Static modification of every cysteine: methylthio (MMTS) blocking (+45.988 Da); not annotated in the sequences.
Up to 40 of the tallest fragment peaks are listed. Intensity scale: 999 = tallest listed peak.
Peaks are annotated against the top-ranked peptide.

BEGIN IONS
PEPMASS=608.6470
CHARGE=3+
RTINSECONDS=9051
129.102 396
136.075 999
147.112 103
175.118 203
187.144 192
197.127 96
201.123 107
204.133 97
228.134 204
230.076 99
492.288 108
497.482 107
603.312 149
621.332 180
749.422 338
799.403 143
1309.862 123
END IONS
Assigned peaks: 175.12: y1, 492.29: y4, 621.33: y5, 749.42: y6, 603.31: y10^2, 228.13: b3, 230.08: internal-ND, 136.08: imm. Y
Candidates: {"GGLYDINDNLKEFLGR": 0.90}
Modifications: none; Molecular formula: C81H126N22O26; Calculated mass: 1822.9214 Da; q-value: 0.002; Neutral mass: 1822.919 Da; Order not fixed by the main ion series: G1-L3, Y4-I6, N7-L10, F13-G15

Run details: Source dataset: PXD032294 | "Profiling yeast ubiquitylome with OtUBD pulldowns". Organism(s): Saccharomyces cerevisiae. Peptides were generated by digestion with trypsin. The instrument used was Q Exactive.